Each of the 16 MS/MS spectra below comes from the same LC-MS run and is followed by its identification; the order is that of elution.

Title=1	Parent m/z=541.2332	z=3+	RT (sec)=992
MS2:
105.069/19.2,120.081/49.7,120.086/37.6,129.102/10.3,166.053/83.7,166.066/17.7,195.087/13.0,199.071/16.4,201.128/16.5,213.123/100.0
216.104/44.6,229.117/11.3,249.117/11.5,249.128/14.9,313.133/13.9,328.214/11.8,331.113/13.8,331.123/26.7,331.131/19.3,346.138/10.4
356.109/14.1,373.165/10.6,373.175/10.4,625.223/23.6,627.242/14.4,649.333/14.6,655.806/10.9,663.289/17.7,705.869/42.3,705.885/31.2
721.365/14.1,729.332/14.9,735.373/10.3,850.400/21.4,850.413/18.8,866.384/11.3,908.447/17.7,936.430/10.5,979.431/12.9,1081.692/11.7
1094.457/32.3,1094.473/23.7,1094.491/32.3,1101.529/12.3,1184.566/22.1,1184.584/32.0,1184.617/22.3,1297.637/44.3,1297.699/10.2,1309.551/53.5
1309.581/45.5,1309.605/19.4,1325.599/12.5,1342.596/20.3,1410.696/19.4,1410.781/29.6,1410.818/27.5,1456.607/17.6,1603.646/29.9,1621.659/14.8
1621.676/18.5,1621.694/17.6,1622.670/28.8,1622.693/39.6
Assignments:
y1	166.053
y2	313.133
b2	216.104
b3	331.123
b9	936.430
b12	1309.551
b13	1456.607
y2-CH4SO	249.117
y12-CH4SO	1342.596
b2-NH3	199.071
a9	908.447
precursor	1621.676
imm(F)	120.081
precursor 13C	1622.670
Candidate peptides:
  SQDLGQHGLEEDFM(+15.99) (90%)
Protein: Serglycin (SRGN, P10124)

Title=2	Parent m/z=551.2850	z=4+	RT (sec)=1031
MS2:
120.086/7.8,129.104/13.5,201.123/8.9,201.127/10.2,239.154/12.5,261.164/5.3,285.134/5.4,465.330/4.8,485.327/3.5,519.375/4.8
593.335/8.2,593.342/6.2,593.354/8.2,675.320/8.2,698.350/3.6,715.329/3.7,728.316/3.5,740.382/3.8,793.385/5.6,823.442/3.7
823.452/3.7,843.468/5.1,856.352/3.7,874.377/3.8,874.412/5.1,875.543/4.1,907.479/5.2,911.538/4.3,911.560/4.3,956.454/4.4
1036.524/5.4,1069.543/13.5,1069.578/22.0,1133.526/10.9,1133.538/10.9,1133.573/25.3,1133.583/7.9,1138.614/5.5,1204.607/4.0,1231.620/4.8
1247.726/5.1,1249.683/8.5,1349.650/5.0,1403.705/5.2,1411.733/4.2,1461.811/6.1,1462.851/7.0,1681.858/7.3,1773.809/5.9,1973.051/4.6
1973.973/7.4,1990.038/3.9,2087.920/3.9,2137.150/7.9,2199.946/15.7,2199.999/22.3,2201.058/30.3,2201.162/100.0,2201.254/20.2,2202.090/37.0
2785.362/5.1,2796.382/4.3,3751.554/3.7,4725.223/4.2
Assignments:
y6	793.385
y7	907.479
y8	1036.524
y9	1133.538
y11	1349.650
y11^2	675.320
y16	1973.973
b5	593.342
b6	740.382
b9	1069.578
y7-CH4SO	843.468
y9-CH4SO	1069.543
a2	201.123
Candidate peptides:
  DLKVHFLTDPENEM(+15.99)KEKL (90%)
Protein: Tumor necrosis factor alpha-induced protein 3 (TNFAIP3, P21580)

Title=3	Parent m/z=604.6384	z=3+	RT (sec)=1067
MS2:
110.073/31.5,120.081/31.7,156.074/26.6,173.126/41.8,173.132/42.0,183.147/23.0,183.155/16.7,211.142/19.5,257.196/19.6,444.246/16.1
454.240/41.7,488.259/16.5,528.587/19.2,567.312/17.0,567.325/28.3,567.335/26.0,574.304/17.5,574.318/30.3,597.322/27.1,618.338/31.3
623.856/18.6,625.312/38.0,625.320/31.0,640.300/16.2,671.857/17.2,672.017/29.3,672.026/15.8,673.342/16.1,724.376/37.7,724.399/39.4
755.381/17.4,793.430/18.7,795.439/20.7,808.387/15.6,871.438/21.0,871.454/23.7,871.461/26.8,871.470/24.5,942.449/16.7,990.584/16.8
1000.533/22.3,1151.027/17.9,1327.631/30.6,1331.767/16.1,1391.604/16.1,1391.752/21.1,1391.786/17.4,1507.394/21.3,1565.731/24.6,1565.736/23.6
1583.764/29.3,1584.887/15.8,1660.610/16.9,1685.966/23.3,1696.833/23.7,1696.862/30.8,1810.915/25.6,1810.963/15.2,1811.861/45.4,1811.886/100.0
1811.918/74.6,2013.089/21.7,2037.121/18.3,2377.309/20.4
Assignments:
y8	755.381
b4	488.259
b5	625.320
b6	724.399
b7	871.454
b12^2	673.342
b14	1583.764
b15	1696.833
y2-H2O	211.142
b12-H2O	1327.631
b14-H2O	1565.736
a5	597.322
precursor	1811.918
imm(H)	110.073
imm(F)	120.081
Candidate peptides:
  SPFRHVFWGSGSHTLP (99%)
Protein: Transferrin receptor protein 1 (TFRC, P02786)

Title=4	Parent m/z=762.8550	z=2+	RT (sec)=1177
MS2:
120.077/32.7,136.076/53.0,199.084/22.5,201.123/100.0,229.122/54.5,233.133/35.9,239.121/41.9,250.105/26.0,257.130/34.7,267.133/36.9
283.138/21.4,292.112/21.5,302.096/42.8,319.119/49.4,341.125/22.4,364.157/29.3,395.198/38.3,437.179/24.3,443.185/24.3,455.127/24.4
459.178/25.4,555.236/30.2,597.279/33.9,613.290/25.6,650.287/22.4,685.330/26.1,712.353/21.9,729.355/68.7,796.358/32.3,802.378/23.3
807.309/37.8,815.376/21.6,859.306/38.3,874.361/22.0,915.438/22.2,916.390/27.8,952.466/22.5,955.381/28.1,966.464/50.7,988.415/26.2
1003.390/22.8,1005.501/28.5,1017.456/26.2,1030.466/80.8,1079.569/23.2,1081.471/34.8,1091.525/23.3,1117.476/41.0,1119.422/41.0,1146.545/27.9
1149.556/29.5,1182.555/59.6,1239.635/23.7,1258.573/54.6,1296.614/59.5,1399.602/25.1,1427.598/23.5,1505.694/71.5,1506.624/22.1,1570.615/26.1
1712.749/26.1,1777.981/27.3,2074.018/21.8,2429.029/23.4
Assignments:
y2	267.133
y7	796.358
y8	952.466
y9	1081.471
y10	1182.555
y11	1296.614
b2	229.122
b6	729.355
b9	1030.466
b11	1258.573
y3-H2O	364.157
b5-H2O	555.236
b6-NH3	712.353
b9-CH4SO	966.464
a2	201.123
Candidate peptides:
  DINTERPGM(+15.99)LDFT (95%)
Protein: Acyl-CoA-binding protein (DBI, P07108)

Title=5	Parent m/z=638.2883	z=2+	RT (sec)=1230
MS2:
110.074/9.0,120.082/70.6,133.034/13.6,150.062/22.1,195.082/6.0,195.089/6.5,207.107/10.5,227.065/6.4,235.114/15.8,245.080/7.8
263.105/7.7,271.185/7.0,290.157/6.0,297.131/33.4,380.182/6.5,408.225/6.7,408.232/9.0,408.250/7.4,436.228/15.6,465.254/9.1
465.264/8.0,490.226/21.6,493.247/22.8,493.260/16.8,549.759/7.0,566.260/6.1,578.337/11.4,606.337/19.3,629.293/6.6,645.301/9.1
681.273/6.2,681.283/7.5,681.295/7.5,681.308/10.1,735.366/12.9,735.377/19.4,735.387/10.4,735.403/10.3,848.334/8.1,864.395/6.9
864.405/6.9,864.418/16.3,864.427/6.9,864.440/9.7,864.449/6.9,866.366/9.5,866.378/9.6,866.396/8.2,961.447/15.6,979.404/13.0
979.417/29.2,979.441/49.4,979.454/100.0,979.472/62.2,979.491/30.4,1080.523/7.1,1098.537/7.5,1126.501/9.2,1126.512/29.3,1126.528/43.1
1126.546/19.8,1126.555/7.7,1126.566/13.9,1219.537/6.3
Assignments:
y1	150.062
y2	297.131
b4	436.228
b5	493.247
b6	606.337
b7	735.377
b8	864.418
b9	979.454
b9^2	490.226
b10	1126.512
b9-H2O	961.447
a4	408.232
a5	465.254
a6	578.337
precursor-H2O^2	629.293
imm(H)	110.074
imm(F)	120.082
Candidate peptides:
  LGQHGLEEDFM (99%)
Protein: Serglycin (SRGN, P10124)

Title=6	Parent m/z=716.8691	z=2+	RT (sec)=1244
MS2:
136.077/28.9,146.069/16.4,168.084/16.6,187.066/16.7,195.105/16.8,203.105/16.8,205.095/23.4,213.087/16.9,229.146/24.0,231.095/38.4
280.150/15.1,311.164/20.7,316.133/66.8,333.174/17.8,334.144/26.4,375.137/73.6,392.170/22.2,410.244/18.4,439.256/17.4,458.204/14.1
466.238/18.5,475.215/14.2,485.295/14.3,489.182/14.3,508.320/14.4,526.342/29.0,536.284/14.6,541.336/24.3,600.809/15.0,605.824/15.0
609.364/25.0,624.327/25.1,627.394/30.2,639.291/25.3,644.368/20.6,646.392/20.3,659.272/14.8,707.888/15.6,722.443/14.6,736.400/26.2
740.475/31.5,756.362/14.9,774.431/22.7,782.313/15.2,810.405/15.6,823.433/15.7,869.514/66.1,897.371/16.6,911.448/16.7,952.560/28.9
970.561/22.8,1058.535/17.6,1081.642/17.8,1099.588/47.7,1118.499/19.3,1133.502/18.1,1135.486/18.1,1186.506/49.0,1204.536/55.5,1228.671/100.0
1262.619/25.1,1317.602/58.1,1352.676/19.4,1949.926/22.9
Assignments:
y1	205.095
y2	334.144
y10	1262.619
b5	526.342
b6	627.394
b7	740.475
b8	869.514
b9	970.561
b10	1099.588
b11	1228.671
y2-H2O	316.133
b5-H2O	508.320
b6-H2O	609.364
b7-H2O	722.443
b9-H2O	952.560
b11-H2O^2	605.824
precursor-H2O^2	707.888
ETEE internal	489.182
Candidate peptides:
  VAKLNTLETEEW (99%)
Protein: Tyrosine-protein kinase Lyn (LYN, P07948)

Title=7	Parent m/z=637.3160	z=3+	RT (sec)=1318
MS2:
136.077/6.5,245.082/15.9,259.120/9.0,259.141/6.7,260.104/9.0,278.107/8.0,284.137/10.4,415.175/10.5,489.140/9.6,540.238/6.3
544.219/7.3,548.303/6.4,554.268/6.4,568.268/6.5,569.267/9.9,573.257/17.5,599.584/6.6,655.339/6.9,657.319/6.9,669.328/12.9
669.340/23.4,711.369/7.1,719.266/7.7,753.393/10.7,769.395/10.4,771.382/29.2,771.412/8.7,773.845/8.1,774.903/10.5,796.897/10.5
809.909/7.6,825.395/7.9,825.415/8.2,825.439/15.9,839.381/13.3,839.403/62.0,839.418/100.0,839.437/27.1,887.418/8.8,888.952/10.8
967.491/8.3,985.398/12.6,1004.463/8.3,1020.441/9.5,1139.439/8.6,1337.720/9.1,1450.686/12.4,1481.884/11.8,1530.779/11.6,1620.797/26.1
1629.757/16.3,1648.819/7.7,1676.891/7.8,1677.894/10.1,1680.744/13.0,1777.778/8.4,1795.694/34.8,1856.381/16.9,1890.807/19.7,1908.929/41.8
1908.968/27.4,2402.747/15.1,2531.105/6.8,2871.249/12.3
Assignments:
y5	573.257
b5	569.267
b7	753.393
b9	967.491
b12	1337.720
b12^2	669.340
b14	1620.797
b15	1677.894
b15^2	839.418
b16^2	888.952
Candidate peptides:
  RPADEIAVDRDVPWGVD (90%)
Protein: Fascin (FSCN1, Q16658)

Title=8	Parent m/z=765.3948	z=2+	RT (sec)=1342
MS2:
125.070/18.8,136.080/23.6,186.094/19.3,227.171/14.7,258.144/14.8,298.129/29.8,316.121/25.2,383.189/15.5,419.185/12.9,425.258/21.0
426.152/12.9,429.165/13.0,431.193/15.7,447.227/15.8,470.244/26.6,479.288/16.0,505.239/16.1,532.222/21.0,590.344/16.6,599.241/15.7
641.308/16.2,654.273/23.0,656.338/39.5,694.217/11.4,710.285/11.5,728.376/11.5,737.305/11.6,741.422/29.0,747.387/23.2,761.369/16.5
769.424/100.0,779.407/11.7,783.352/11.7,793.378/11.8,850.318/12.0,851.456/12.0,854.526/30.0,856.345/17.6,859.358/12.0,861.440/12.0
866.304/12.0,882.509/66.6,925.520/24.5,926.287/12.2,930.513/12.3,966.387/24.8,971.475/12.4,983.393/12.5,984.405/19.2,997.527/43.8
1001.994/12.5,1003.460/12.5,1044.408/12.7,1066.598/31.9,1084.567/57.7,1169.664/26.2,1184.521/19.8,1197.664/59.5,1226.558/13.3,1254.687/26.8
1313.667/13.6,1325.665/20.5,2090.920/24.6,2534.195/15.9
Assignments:
y7	761.369
b4	470.244
b6	656.338
b7	769.424
b8	882.509
b9	997.527
b10	1084.567
b11	1197.664
b12	1254.687
y3-NH3	316.121
a7	741.422
a11	1169.664
SLG internal	258.144
Candidate peptides:
  RTPDSVIIDSLGQE (99%)
Protein: Phospholipid-transporting ATPase IA (ATP8A1, Q9Y2Q0)

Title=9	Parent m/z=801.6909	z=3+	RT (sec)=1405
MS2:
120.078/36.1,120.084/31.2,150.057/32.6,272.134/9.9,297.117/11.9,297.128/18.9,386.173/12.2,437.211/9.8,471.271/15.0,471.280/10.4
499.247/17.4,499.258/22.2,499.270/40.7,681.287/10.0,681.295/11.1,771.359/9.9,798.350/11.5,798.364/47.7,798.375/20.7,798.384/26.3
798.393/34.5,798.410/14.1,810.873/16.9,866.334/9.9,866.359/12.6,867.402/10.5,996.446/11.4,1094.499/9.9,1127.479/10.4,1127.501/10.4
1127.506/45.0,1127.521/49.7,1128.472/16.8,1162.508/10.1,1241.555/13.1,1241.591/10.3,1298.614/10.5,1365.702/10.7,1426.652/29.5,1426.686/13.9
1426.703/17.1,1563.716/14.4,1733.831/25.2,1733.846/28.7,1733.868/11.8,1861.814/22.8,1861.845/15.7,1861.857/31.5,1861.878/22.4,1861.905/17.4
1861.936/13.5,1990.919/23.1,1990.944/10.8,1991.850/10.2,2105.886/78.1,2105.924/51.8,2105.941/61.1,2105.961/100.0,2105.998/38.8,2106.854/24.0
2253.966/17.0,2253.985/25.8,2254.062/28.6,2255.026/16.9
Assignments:
y1	150.057
y2	297.128
y10	1162.508
b2	272.134
b3	386.173
b4	499.258
b7	798.375
b10	1128.472
b11	1241.591
b12	1298.614
b13	1426.652
b14	1563.716
b15^2	810.873
b16	1733.831
b16^2	867.402
b18	1991.850
b18^2	996.446
b19	2106.854
b20	2253.985
b20^2	1127.506
a4	471.271
HGLE internal	437.211
imm(F)	120.078
Candidate peptides:
  DRNLPSDSQDLGQHGLEEDFM (99%)
Protein: Serglycin (SRGN, P10124)

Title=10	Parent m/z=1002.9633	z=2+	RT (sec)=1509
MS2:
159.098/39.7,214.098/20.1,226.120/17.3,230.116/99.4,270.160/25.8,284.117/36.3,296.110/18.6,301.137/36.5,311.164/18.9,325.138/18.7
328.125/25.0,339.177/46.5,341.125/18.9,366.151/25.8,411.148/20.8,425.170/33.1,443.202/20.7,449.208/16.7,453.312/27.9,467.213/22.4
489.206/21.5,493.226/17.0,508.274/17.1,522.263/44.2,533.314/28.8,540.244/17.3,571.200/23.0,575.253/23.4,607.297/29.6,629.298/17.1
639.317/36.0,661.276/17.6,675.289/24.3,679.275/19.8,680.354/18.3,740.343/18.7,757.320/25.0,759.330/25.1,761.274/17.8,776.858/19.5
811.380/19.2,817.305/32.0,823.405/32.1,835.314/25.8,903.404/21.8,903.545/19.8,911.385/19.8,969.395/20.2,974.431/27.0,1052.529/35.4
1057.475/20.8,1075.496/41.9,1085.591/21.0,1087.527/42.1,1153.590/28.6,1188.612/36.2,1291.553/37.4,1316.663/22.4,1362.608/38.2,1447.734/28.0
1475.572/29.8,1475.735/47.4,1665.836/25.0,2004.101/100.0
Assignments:
y2	230.116
y6	680.354
y10	1052.529
y11	1153.590
y12	1316.663
b2	301.137
a1	159.098
Candidate peptides:
  WNTGETYTCVVAHEALPN (90%)
Protein: Immunoglobulin heavy constant mu (IGHM, P01871)

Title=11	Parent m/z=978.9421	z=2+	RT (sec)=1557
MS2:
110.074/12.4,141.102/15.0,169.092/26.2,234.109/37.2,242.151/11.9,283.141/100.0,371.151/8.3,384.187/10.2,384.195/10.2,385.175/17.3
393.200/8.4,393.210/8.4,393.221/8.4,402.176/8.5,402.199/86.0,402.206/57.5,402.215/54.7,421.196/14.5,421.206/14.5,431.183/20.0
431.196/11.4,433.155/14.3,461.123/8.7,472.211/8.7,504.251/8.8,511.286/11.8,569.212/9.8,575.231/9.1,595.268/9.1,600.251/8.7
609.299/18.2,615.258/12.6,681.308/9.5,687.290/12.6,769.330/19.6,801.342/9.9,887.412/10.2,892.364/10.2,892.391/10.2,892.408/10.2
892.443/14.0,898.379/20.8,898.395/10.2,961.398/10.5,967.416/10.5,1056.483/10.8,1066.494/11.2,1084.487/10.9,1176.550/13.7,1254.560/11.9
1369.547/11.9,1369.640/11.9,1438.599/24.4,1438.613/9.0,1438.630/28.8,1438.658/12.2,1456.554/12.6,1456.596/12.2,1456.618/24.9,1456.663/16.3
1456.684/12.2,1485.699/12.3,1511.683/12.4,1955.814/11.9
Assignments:
y2	234.109
y4	402.199
y14	1485.699
b4	472.211
b7	892.391
b11	1254.560
b12	1369.547
b13	1456.618
y4-H2O	384.187
y4-NH3	385.175
b8-H2O	961.398
b13-H2O	1438.599
b14-H2O^2	769.330
PAN internal	283.141
PWH internal	421.196
imm(H)	110.074
Candidate peptides:
  DDLQPWHSFGADSVPANT (90%)
Protein: Amyloid-beta precursor protein (APP, P05067)

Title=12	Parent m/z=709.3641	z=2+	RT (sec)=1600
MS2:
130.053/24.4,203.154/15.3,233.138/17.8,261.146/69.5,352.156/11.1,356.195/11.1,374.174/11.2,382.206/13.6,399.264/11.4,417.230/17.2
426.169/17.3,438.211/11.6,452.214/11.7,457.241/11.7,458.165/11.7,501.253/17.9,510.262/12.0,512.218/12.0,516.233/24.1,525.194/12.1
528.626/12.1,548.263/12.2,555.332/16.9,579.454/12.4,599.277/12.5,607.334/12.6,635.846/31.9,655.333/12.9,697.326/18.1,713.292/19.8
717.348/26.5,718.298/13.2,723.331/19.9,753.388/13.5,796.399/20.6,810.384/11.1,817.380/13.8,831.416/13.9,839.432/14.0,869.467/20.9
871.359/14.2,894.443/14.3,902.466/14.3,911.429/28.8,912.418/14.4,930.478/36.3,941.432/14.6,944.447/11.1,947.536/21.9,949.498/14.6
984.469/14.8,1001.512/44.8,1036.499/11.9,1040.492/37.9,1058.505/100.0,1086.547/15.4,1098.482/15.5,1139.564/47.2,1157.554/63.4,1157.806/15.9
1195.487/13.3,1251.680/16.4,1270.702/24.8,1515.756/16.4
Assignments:
y2	261.146
y4	417.230
b8	831.416
b9	930.478
b10	1001.512
b11	1058.505
b12	1157.554
b13	1270.702
y1-H2O	130.053
b3-H2O	356.195
b4-H2O	457.241
b9-H2O	912.418
b11-H2O	1040.492
b12-H2O	1139.564
a9	902.466
Candidate peptides:
  LPYTPGSDVAGVIE (90%)
Protein: Quinone oxidoreductase (CRYZ, Q08257)

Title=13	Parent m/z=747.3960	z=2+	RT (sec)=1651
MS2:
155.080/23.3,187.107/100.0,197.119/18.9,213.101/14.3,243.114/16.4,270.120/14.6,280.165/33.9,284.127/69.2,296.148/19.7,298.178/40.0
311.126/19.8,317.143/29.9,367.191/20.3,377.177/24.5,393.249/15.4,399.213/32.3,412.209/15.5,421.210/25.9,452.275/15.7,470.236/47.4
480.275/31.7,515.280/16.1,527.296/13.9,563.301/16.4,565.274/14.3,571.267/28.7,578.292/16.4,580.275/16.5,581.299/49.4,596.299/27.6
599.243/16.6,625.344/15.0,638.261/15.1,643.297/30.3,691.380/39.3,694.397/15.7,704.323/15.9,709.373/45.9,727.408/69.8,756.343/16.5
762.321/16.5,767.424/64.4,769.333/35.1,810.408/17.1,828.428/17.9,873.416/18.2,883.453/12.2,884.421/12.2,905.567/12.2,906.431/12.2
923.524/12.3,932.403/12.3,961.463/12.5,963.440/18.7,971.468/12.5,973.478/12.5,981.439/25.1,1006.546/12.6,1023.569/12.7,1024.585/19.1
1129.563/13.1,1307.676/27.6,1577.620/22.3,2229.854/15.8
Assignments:
y2	187.107
y5	470.236
y6	571.267
y8	767.424
b3	317.143
b5	527.296
b7	727.408
b9	923.524
b10	1024.585
b13	1307.676
b6-H2O	596.299
b7-H2O	709.373
b10-H2O	1006.546
SPL-H2O internal	280.165
PGE internal	284.127
SPL internal	298.178
PVTPGE internal	581.299
Candidate peptides:
  TQSPLSLPVTPGEPA (90%)
Protein: Immunoglobulin kappa variable 2D-28 (IGKV2D-28, P01615)

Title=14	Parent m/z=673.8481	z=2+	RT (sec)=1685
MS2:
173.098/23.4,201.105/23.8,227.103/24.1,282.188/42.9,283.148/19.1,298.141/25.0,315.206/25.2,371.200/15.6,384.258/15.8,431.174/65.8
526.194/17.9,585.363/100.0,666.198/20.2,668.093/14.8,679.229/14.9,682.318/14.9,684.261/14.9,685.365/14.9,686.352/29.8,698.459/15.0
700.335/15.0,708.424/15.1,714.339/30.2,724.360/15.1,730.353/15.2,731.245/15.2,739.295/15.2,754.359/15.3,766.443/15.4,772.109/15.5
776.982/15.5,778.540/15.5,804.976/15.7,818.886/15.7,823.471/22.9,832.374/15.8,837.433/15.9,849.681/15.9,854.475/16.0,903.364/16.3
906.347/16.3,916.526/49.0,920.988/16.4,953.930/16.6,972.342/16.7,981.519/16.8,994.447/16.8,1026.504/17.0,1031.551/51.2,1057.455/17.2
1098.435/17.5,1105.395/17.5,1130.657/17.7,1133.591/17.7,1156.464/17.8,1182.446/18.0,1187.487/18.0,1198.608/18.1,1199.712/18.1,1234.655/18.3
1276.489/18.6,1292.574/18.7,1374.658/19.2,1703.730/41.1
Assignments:
y5	585.363
y6	698.459
y8	916.526
y9	1031.551
y10	1130.657
b4	431.174
b3-H2O	298.141
Candidate peptides:
  DTVDSMIPEVIK (90%)
Protein: Multidrug resistance-associated protein 1 (ABCC1, P33527)

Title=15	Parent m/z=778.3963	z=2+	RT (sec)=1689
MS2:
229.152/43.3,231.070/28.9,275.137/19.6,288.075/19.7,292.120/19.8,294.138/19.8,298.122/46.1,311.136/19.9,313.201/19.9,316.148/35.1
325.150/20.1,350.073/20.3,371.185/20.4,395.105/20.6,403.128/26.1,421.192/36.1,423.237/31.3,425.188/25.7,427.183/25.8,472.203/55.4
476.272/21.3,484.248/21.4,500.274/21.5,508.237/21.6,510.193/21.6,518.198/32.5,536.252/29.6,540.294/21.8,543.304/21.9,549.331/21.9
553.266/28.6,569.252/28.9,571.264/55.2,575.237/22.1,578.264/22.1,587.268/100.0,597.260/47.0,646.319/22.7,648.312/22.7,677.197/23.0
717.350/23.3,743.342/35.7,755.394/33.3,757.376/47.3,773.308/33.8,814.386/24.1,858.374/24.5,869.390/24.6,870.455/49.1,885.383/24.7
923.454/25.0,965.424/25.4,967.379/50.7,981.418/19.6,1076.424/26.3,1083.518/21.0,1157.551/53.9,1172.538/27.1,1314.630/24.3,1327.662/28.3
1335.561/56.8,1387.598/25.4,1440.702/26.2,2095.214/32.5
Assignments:
y2	229.152
b4	472.203
b5	571.264
b11	1157.551
b13	1327.662
b14	1440.702
y9-H2O	870.455
b5-H2O	553.266
b9-H2O	923.454
Candidate peptides:
  VEENVPSSVTDVALP (90%)
Protein: Transmembrane protein 87A (TMEM87A, Q8NBN3)

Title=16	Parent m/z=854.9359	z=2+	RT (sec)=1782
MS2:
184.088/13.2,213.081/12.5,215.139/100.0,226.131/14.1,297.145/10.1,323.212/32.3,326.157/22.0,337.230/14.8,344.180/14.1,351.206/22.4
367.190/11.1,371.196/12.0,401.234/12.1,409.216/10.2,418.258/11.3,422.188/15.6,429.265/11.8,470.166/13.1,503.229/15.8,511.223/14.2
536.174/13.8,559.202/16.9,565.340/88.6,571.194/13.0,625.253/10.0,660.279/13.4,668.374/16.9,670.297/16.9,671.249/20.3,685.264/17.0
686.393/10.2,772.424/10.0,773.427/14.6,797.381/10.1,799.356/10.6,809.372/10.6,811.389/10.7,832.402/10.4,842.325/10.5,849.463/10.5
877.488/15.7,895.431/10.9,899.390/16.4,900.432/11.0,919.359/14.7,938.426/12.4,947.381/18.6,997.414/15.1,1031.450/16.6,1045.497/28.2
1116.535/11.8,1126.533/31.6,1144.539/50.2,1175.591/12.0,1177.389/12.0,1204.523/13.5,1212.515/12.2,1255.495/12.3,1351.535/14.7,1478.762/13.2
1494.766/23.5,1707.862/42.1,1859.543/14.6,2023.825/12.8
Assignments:
y2	215.139
y6	565.340
y14	1478.762
b3	344.180
b6	686.393
b9	1045.497
b10	1144.539
b14	1494.766
b2-H2O	213.081
b6-H2O	668.374
b10-H2O	1126.533
a10	1116.535
VPGP internal	351.206
Candidate peptides:
  ETIIQTDEDVPGPVPV (90%)
Protein: Receptor-type tyrosine-protein phosphatase kappa (PTPRK, Q15262)

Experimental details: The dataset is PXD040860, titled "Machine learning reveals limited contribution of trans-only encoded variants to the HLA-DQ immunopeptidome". Derived from Homo sapiens. Sample conditions: run type: fraction series; strain: IHW09093; material: HLA-homozygous B lymphoblastoid cells; medium: RPMI with 15% fetal bovine serum and sodium pyruvate; extract: HLA-DQ-bound peptides (SPVL3 antibody affinity eluate); fraction: RP-HPLC fraction 22. The peptides were not produced by a protease digestion step. Acquisition was done on TripleTOF 5600.